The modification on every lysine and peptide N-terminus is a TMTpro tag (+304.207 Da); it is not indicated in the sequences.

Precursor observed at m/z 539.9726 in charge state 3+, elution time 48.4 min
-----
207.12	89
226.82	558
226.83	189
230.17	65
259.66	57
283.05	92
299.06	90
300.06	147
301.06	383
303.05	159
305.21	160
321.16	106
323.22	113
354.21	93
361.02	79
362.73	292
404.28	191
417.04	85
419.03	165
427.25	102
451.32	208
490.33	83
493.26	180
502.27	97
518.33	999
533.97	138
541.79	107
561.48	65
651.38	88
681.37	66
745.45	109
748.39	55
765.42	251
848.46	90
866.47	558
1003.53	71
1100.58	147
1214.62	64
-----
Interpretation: VNPHTNSLIYR
Confidence: 0.99
Runners-up: none in contention
Modifications: only the fixed ones; Elemental formula: C66[13C]7H117N19[15N]2O20; Theoretical neutral mass: 1616.8959 Da; Share of listed intensity explained: 52%; From protein: Citrate synthase (cit, Q6MK98); Protein positions: 35-45; Precursor neutral mass: 1616.896 Da
Fragment assignments: 305.21 is cleaved tag, 321.16 is y2-NH3, 404.28 is b1, 427.25 is b5 2+, 490.33 is a2, 493.26 is y8-H2O 2+, 502.27 is y8 2+, 518.33 is b2, 533.97 is precursor-H2O 3+, 541.79 is y9-H2O 2+, 651.38 is y5, 765.42 is y6, 848.46 is y7-H2O, 866.47 is y7, 1003.53 is y8, 1100.58 is y9, 1214.62 is y10

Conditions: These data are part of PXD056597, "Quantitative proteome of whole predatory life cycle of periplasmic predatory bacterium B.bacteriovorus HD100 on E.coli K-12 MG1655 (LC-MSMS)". The sample was taken from Bdellovibrio bacteriovorus HD100. Experimental condition: strain: HD100 and K-12 MG1655; material: cell pellet; genotype: wild type; medium: Ca/HEPES buffer. Protein digestion was performed with trypsin. Spectrometer: Orbitrap Fusion Lumos.